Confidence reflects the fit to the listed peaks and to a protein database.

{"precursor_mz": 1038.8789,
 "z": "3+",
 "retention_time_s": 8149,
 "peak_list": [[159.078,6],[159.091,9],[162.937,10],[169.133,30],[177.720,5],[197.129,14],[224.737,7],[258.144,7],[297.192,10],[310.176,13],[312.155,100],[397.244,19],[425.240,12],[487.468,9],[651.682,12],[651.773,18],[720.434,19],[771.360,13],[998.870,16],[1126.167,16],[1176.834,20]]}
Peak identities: 310.176 y2+ +KY; 720.434 y6+; 197.129 b2+ +PV; 312.155 b3+ +D; 425.240 b4+ +I; 169.133 a2+; 397.244 a4+; 159.078 internal-TG; 258.144 internal-GSL; 297.192 internal-PAK; 159.091 imm W
ID: PVDITEWTGSLALTEVEEQPAKPLTVKY (confidence 60%)
Neutral mass: 3113.615 Da

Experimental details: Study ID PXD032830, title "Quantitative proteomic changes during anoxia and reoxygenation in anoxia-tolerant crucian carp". The study asks how the proteome of the anoxia-tolerant crucian carp responds to anoxia and reoxygenation. Brain, heart and liver from fish kept in normoxia, five days of anoxia, or five days of anoxia plus one day of reoxygenation (six fish per group) were analysed by label-free proteomics. Conditions of this sample: organism: Carassius carassius. Digestion of the proteins employed trypsin. Measurements were performed with Q Exactive as the instrument.